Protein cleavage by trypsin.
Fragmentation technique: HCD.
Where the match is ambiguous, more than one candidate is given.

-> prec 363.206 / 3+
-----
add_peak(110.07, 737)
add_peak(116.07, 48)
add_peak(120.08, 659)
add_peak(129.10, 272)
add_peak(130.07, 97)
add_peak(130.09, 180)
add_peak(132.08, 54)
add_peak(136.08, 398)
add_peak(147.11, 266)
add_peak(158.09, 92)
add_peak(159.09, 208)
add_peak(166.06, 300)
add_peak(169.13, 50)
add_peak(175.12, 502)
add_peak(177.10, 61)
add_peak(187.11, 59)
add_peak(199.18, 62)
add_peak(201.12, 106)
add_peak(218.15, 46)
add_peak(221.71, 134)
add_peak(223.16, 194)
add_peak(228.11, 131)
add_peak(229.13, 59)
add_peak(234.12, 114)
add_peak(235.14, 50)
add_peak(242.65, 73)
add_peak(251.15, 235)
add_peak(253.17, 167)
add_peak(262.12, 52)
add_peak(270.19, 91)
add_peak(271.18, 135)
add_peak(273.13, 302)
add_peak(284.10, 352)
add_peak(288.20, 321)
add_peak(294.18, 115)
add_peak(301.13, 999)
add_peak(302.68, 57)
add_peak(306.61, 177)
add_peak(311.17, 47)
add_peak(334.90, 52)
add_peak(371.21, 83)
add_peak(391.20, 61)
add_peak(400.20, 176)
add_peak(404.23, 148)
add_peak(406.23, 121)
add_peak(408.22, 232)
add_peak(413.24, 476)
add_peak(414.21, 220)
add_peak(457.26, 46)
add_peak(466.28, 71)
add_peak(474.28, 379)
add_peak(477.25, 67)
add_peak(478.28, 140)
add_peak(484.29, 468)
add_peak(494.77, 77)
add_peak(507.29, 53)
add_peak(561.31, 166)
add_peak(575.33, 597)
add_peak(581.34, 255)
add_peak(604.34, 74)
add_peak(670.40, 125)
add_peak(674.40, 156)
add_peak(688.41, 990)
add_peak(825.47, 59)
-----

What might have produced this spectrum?
VYHLTWLR (confidence 99%)

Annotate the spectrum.
301.13 [int YH] | 688.41 [y5] | 110.07 [immonium H] | 575.33 [y4] | 175.12 [y1] | 413.24 [y6²⁺] | 136.08 [immonium Y] | 474.28 [y3] | 288.20 [y2] | 273.13 [int YH-CO] | 251.15 [int HL] | 414.21 [int YHL] | 159.09 [immonium W] | 223.16 [int HL-CO] | 400.20 [b3] | 404.23 [y6-H2O²⁺] | 271.18 [y2-NH3] | 670.40 [y5-H2O] | 158.09 [y1-NH3] | 270.19 [y2-H2O] | 494.77 [y7²⁺] | 229.13 [y3-NH3²⁺] | 825.47 [y6] | 235.14 [a2]

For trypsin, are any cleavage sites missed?
Missed sites: 0.